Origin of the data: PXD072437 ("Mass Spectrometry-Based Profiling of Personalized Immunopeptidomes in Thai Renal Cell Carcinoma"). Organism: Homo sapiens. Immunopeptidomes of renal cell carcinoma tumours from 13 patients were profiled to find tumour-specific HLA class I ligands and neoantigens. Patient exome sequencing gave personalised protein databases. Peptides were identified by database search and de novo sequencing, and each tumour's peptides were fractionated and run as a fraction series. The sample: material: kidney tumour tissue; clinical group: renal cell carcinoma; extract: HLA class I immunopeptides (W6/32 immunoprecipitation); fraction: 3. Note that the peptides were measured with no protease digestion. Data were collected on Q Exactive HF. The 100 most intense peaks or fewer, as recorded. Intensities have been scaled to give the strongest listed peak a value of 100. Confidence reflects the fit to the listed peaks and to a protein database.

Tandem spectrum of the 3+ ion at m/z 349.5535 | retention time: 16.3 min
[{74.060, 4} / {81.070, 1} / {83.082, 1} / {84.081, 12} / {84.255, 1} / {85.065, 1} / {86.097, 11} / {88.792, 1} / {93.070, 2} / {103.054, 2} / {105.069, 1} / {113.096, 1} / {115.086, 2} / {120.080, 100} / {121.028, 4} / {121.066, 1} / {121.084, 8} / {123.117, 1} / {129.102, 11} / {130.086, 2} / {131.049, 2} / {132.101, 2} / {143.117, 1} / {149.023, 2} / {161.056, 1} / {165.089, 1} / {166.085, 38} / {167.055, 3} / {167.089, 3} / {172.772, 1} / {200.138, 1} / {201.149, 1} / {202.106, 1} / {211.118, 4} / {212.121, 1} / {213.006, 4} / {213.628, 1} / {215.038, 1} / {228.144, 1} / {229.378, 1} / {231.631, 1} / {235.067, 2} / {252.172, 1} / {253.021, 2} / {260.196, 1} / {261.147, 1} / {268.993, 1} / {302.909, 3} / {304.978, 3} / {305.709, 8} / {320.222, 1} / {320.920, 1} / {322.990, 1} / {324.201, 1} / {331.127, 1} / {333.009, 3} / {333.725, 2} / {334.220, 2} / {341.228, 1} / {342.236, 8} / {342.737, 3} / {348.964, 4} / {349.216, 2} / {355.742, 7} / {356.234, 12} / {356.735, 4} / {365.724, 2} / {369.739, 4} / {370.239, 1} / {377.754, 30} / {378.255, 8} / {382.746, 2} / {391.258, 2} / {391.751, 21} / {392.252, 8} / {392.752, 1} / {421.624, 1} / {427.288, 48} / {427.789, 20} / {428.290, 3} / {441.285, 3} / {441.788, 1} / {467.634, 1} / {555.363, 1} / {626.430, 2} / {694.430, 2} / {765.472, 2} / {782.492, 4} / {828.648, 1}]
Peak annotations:
  166.085 y1 +F
  228.144 b2 +AR
  341.228 b3 +I
  305.709 b5++ +IR
  356.234 b6++ +T
  782.492 b7 +A
  391.751 b7++
  441.285 b8++ +V
  211.118 b2-NH3
  324.201 b3-NH3
  694.430 b6-NH3
  765.472 b7-NH3
  382.746 b7-H2O++
  74.060 imm T
  86.097 imm L/I
  120.080 imm F
  121.084 imm F isotope
  167.089 y1 isotope
  212.121 b2-NH3 isotope
  356.735 b6++ isotope
  392.252 b7++ isotope
  392.752 b7++ 2nd isotope
  441.788 b8++ isotope
Leading candidate: ARIIRTAVF
Est. probability: 99%
Elemental formula: C48H83N15O11
Backbone bonds with an ion: 6 of 8
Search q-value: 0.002
Precursor neutral mass: 1045.639 Da
Order taken from the database: A1-R2, I4-R5